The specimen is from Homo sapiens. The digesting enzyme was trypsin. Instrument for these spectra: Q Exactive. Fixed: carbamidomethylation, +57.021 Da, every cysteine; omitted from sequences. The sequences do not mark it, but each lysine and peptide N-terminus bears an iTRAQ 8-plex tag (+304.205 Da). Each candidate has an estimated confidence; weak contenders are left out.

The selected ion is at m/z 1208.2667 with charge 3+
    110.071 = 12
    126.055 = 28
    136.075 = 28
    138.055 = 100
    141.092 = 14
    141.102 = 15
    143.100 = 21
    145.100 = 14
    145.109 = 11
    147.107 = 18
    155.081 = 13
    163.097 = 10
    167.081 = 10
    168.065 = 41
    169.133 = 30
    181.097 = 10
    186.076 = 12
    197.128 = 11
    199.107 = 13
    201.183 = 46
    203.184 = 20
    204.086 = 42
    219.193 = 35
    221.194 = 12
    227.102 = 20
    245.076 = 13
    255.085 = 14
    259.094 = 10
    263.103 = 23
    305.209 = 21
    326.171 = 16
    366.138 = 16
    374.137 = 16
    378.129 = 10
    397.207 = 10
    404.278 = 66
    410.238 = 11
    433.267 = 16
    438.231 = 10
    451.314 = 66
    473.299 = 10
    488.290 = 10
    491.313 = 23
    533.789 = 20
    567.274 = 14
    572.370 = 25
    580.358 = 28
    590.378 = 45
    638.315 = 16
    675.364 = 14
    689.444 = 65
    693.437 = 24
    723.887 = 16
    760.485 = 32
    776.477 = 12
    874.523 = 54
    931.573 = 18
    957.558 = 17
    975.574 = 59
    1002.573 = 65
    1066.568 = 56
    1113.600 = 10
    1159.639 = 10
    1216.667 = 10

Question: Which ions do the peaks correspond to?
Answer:
y_1: 451.314
y_2: 580.358
y_3: 693.437
y_6: 1066.568
y_6 2+: 533.789
b_1: 404.278
b_2: 491.313
b_3: 590.378
b_4: 689.444
b_5: 760.485
b_6: 874.523
b_7: 975.574
b_9: 1159.639
b_10: 1216.667
y_4-CH4SO: 776.477
y_6-CH4SO: 1002.573
b_2-H2O: 473.299
b_3-H2O: 572.370
b_7-H2O: 957.558
int GP: 155.081
int PV-CO: 169.133
int TP-H2O: 181.097
int PV: 197.128
int TP: 199.107
int PE: 227.102
int DE: 245.076
int FD: 263.103
int PVE: 326.171
int PEM(+15.99): 374.137
int DFD: 378.129
int PVEA: 397.207
int PSGPV: 438.231
int PSGPVE: 567.274
Y immonium: 136.075
intact tag: 305.209

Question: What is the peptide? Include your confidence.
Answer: VSVVANTPSGPVEAFDFDEYQPEM(+15.99)LEK
Conf.: 99%

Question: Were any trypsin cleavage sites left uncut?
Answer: Missed cleavages: none.

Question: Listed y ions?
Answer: y1, y2, y3 and y6.

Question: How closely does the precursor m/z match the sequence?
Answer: The calculated value is m/z 1208.2743, and the resulting error is -6.3 ppm.